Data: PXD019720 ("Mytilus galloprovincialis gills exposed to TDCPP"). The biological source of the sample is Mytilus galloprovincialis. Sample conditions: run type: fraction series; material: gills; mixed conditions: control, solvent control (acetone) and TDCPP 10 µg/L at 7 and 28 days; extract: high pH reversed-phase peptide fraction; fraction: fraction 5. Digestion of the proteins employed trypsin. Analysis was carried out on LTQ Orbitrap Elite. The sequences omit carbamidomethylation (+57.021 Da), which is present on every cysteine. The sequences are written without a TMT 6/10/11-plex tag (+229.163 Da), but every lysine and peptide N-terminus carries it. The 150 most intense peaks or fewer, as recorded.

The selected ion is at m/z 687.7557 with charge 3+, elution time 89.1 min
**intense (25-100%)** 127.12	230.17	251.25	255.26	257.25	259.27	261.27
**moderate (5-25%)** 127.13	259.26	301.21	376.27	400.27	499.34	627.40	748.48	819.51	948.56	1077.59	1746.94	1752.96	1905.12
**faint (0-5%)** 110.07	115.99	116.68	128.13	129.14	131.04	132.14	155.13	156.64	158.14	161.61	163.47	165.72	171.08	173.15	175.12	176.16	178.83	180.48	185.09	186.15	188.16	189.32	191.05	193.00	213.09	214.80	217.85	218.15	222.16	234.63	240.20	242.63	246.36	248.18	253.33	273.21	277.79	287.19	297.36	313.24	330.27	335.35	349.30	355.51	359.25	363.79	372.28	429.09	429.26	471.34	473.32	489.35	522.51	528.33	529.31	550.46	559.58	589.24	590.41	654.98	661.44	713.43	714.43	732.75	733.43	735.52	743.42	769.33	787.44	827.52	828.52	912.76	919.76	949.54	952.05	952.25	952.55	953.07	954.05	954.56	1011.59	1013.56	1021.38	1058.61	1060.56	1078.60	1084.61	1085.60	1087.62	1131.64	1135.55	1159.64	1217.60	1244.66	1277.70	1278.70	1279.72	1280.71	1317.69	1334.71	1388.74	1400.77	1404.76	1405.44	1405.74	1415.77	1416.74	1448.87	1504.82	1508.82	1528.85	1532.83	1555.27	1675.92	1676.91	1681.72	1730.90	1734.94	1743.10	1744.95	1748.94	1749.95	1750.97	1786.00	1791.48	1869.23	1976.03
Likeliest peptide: AVVQKEEASATIK
How sure: 0.99
PTMs: only the fixed ones | Calculated monoisotopic mass: 2060.2450 Da | Precursor mass error: +0.1 ppm | Observed mass: 2060.245 Da | Order taken from the database: none
Fragment assignments: {"127.12": "tag reporter", "230.17": "cleaved tag", "376.27": "y1", "301.21": "b1", "400.27": "b2", "1077.59": "y8", "748.48": "y5", "499.34": "b3", "627.40": "b4", "819.51": "y6", "127.13": "tag reporter", "948.56": "y7", "661.44": "y4", "273.21": "a1", "590.41": "y3", "129.14": "tag reporter", "372.28": "a2", "489.35": "y2", "471.34": "a3", "128.13": "tag reporter", "359.25": "y1-NH3", "1078.60": "y8+i"}